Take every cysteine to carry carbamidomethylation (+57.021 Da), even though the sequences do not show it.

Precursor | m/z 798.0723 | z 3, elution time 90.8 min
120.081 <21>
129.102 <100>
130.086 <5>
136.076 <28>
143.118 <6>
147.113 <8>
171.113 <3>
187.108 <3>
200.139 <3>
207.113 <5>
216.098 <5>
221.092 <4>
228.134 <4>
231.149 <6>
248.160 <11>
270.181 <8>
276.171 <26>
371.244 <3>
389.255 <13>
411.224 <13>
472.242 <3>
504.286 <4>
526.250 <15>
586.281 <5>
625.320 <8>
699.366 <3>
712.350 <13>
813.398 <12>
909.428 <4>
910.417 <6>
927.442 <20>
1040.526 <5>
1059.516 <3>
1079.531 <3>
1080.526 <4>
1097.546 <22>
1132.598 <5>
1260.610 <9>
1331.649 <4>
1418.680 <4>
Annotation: 147.113 y1 +K, 248.160 y2 +T, 411.224 y3 +Y, 526.250 y4 +D, 625.320 y5 +V, 712.350 y6 +S, 813.398 y7 +T, 927.442 y8 +N, 1040.526 y9 +L, 1097.546 y10 +G, 1260.610 y11 +Y, 1331.649 y12 +A, 1418.680 y13 +S, 276.171 b2 +FK, 389.255 b3 +I, 504.286 b4 +N[+0.9840], 1132.598 b10, 129.102 y1-H2O, 130.086 y1-NH3, 909.428 y8-H2O, 910.417 y8-NH3, 1079.531 y10-H2O, 1080.526 y10-NH3, 371.244 b3-H2O, 143.118 internal GL-CO, 171.113 internal GL, 187.108 internal SV, 200.139 internal NL-CO, 216.098 internal NT, 221.092 internal YG, 228.134 internal NL, 472.242 internal KIN[+0.9840]D, 120.081 immonium F, 136.076 immonium Y
Matches:
* FKIN[+0.9840]DKNLSAYGLNTSVDYTK [80%]
* FKINDKN[+0.9840]LSAYGLNTSVDYTK [10%]

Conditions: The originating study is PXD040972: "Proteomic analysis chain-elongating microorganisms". Sample details: organism: Clostridium kluyveri-dominated enrichment culture; material: cell pellet; medium: mineral medium. The digesting enzyme was trypsin. Run on Q Exactive, fragmented with HCD.